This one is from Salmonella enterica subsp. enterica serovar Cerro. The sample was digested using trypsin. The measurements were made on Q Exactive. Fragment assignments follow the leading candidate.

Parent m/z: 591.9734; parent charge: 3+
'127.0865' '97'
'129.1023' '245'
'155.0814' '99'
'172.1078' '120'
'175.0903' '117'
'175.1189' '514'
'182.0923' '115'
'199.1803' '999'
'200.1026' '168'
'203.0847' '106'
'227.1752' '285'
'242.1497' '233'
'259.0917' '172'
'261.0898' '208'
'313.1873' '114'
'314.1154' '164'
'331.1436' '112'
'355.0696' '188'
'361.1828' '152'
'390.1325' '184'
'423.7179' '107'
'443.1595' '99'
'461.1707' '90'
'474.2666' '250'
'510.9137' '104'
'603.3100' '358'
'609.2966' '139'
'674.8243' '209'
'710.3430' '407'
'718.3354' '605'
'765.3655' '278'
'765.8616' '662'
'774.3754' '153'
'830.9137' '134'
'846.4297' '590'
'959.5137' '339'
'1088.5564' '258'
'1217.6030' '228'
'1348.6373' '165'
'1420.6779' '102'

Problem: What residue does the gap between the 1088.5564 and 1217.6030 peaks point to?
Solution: The gap is 129.0466, which matches glutamate (E), residue mass 129.0426.

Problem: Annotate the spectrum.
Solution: a2 (199.1803), y13-NH3^2+ (765.8616), y6 (718.3354), y7 (846.4297), y1 (175.1189), y12^2+ (710.3430), y5 (603.3100), y8 (959.5137), b2 (227.1752), y13-H2O^2+ (765.3655), y9 (1088.5564), y4 (474.2666), internal LQ (242.1497), y10 (1217.6030), y11^2+ (674.8243), internal ME (261.0898), internal MEE (390.1325), internal EE (259.0917), internal QA (200.1026), y11 (1348.6373), y13^2+ (774.3754), y3 (361.1828), y14^2+ (830.9137), internal QA-CO (172.1078), internal AM-CO (175.0903), internal LQA (313.1873), internal QAM (331.1436), y7^2+ (423.7179), internal AM (203.0847), internal AMEE (461.1707)

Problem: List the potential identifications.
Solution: ILQAMEEIKDELADR
Probability: 0.99
Next best: none in contention